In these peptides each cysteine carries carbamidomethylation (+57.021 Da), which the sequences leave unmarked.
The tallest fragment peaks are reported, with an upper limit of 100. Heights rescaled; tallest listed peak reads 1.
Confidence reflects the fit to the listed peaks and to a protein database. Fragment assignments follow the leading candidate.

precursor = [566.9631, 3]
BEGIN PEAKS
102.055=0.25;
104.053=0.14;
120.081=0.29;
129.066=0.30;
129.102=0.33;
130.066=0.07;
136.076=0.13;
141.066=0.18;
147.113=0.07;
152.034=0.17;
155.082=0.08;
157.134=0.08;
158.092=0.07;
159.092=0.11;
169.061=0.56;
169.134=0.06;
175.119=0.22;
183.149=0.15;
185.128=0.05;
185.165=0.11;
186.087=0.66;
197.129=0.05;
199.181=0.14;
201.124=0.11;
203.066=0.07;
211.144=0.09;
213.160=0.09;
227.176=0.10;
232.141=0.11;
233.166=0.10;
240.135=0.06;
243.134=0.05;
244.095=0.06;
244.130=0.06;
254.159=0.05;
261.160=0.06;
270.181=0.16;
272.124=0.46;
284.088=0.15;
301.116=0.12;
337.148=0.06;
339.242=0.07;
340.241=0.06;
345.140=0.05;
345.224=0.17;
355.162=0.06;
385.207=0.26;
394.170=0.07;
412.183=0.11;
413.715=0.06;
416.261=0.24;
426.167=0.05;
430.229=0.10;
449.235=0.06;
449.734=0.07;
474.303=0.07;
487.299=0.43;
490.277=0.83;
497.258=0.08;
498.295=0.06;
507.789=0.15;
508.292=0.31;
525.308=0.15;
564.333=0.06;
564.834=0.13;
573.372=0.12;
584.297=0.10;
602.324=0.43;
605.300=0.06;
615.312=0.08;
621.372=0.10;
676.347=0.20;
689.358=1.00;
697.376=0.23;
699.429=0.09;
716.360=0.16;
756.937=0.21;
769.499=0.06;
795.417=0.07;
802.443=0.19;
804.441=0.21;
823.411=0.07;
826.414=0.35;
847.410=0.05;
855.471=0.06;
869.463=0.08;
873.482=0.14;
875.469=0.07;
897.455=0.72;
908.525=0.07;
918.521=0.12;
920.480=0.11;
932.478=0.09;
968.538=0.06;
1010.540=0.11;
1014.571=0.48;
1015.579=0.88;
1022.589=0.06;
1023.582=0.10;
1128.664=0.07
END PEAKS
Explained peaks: y1 +R (175.119), y2 +G (232.141), y3 +L (345.224), y4 +A (416.261), y5 +A (487.299), y6 +D (602.324), y7 +S (689.358), y8 +L (802.443), y9 +A (873.482), b2 +RP (254.159), b4 +GW (497.258), b5 +S (584.297), b6 +L (697.376), b7 +E (826.414), b7++ (413.715), b8 +A (897.455), b8++ (449.235), b9 +L (1010.540), y1-NH3 (158.092), y9-H2O (855.471), a8 (869.463), internal-SDAA (345.140), E immonium (102.055), W immonium (159.092)
Assignment: RPGWSLEALSDAALGR [90%]
Mods: none | Precursor mass error: -10.3 ppm | Matched intensity: 31% | Bond coverage: 13 of 15 | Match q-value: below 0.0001 | Measured neutral mass: 1697.867 Da
Further peaks fit a co-eluting peptide: ISREEIFGPVVSVIR, 3+, precursor 567.66. Ions: b2 (201.124), y4 (474.303), y5 (573.372), b5 (615.312), b8 (932.478)

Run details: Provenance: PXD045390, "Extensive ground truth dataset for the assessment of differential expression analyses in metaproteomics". Enzyme used for proteolysis: trypsin. Acquired on Orbitrap Exploris 480 with HCD.